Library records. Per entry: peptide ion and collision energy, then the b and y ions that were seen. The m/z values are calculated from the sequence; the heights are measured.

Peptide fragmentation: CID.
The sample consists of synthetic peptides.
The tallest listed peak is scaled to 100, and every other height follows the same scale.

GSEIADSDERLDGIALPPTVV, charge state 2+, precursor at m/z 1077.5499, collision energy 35
387.187 1 b(4)
415.255 2 y(4)
458.225 1 b(5)
512.308 78 y(5)
573.251 1 b(6)
587.273 1 b(11)++
625.392 6 y(6)
660.284 1 b(7)
673.297 1 b(13)++
690.398 1 y(13)++
696.429 5 y(7)
747.912 1 y(14)++
765.358 1 b(15)++
775.310 1 b(8)
791.428 1 y(15)++
809.513 1 y(8)
821.900 1 b(16)++
848.941 1 y(16)++
866.535 3 y(9)
870.426 2 b(17)++
884.460 1 y(17)++
904.353 1 b(9)
918.952 2 b(18)++
941.002 1 y(18)++
969.476 5 b(19)++
981.562 3 y(10)
1005.523 2 y(19)++
1060.454 5 b(10)
1094.646 1 y(11)
1173.538 2 b(11)
1250.747 1 y(12)
1288.565 5 b(12)
1345.587 1 b(13)
1379.789 1 y(13)
1458.671 15 b(14)
1494.816 1 y(14)
1529.708 10 b(15)
1581.848 1 y(15)
1642.792 100 b(16)
1696.875 1 y(16)
1739.845 1 b(17)
1836.897 1 b(18)
1880.996 1 y(18)
1937.945 1 b(19)

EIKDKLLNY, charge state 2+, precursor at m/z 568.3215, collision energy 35
182.081 6 y(1)
243.134 3 b(2)
296.124 30 y(2)
325.697 1 y(5)++
364.221 1 b(6)++
371.229 2 b(3)
383.211 1 y(6)++
409.208 8 y(3)
420.763 2 b(7)++
447.258 54 y(7)++
477.785 42 b(8)++
503.800 100 y(8)++
522.292 5 y(4)
614.351 3 b(5)
650.387 18 y(5)
727.435 5 b(6)
765.414 36 y(6)
840.519 17 b(7)
893.509 24 y(7)
954.562 4 b(8)
1006.593 1 y(8)

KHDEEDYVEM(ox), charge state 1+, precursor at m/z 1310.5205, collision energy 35
381.188 1 b(3)
394.164 1 y(3)
510.231 3 b(4)
557.228 1 y(4)
639.273 8 b(5)
672.255 1 y(5)
754.300 34 b(6)
801.297 1 y(6)
917.364 32 b(7)
930.340 2 y(7)
1016.432 99 b(8)
1045.367 3 y(8)
1145.475 100 b(9)
1182.426 38 y(9)

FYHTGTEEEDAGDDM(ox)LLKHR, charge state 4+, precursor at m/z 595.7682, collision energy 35
175.119 1 y(1)
185.124 1 y(4)+++
277.182 1 y(4)++
303.637 1 b(5)++
310.173 1 y(7)+++
311.139 1 b(2)
312.178 3 y(2)
354.161 1 b(6)++
367.522 1 y(9)+++
391.201 4 y(10)+++
407.242 3 y(6)++
418.682 8 b(7)++
429.543 7 y(11)+++
440.273 1 y(3)
448.198 3 b(3)
464.755 12 y(7)++
472.558 4 y(12)+++
483.204 13 b(8)++
515.572 3 y(13)+++
522.269 14 y(8)++
547.725 40 b(9)++
549.246 3 b(4)
550.779 78 y(9)++
586.298 66 y(10)++
605.238 10 b(10)++
606.267 3 b(5)
640.757 12 b(11)++
643.812 100 y(11)++
644.958 29 y(17)+++
666.441 1 y(5)
669.268 3 b(12)++
690.298 5 b(18)+++
690.645 5 y(18)+++
707.315 5 b(6)
708.333 40 y(12)++
726.781 1 b(13)++
772.854 18 y(13)++
784.295 2 b(14)++
813.476 1 y(6)
836.357 9 b(7)
837.375 7 y(14)++
857.812 1 b(15)++
914.354 1 b(16)++
916.410 1 y(16)++
928.503 1 y(7)
965.400 10 b(8)
1094.443 3 b(9)
1100.552 1 y(9)
1103.473 1 b(19)++
1209.469 1 b(10)
1280.507 1 b(11)

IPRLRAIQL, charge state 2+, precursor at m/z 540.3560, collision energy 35
211.144 1 b(2)
240.668 1 b(4)++
260.160 1 y(2)
318.719 3 b(5)++
354.237 2 b(6)++
357.237 1 y(6)++
367.245 1 b(3)
373.245 1 y(3)
410.779 7 b(7)++
435.288 5 y(7)++
474.809 10 b(8)++
480.329 1 b(4)
483.814 100 y(8)++
600.383 1 y(5)
636.430 1 b(5)
707.468 1 b(6)
713.467 5 y(6)
820.552 2 b(7)
869.568 1 y(7)
948.610 1 b(8)
966.621 1 y(8)

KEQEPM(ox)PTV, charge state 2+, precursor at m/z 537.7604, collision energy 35
219.134 2 y(2)
258.127 3 b(4)++
258.145 3 b(2)
316.187 78 y(3)
380.171 1 b(6)++
386.203 16 b(3)
428.697 2 b(7)++
463.222 3 y(4)
479.221 83 b(8)++
515.246 56 b(4)
560.275 57 y(5)
612.299 2 b(5)
689.317 14 y(6)
759.334 100 b(6)
817.376 3 y(7)
856.387 1 b(7)
946.419 1 y(8)
957.435 5 b(8)